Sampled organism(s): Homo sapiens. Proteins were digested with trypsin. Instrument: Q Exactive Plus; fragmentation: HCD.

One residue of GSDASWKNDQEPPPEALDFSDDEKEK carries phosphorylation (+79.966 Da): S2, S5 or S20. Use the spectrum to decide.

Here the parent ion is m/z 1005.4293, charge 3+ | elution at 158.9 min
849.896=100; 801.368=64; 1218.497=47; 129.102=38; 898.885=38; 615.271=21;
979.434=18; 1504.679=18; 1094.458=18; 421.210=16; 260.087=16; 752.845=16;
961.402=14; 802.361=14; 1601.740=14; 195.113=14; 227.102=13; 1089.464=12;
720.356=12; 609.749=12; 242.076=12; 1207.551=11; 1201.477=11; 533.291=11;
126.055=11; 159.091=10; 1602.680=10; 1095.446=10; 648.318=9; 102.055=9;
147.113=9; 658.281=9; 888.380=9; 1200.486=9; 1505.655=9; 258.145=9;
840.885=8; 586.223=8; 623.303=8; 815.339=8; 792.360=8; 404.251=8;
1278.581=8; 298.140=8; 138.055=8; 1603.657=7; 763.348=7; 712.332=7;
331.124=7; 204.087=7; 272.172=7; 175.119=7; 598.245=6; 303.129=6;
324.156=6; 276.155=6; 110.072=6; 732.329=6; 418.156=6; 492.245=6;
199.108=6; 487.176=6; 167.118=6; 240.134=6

The site is S20, that is, GSDASWKNDQEPPPEALDFS(+79.97)DDEKEK. Checked against y(15)^2 at 898.885, b(9) at 961.402 and b(11) at 1218.497: S20 fits, no fit for S5. Take b(3) at 260.087, y(15)^2 at 898.885 and b(11) at 1218.497: this evidence fits S20 and not S2.

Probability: 99%
Matched peaks:
102.055 → imm. E
129.102 → y(1)-H2O
147.113 → y(1)
159.091 → imm. W
167.118 → PP-CO internal
195.113 → PP internal
199.108 → EP-CO internal
227.102 → EP internal
242.076 → b(3)-H2O
258.145 → y(2)-H2O
260.087 → b(3)
276.155 → y(2)
298.140 → PEA internal
303.129 → a(4)
324.156 → EPP internal
331.124 → b(4)
404.251 → y(3)
418.156 → b(5)
421.210 → EPPP internal
487.176 → NDQE internal
492.245 → PPPEA internal
533.291 → y(4)
586.223 → b(6)-H2O
609.749 → b(11)^2
623.303 → PPEALD internal
648.318 → y(5)
658.281 → b(12)^2
732.329 → b(7)
752.845 → y(13)-H3PO4^2
763.348 → y(6)
801.368 → y(14)-H3PO4^2
849.896 → y(15)-H3PO4^2
898.885 → y(15)^2
961.402 → b(9)
979.434 → y(8)-H3PO4
1089.464 → b(10)
1094.458 → y(9)-H3PO4
1200.486 → b(11)-H2O
1201.477 → b(11)-NH3
1207.551 → y(10)-H3PO4
1218.497 → b(11)
1278.581 → y(11)-H3PO4
1504.679 → y(13)-H3PO4
1601.740 → y(14)-H3PO4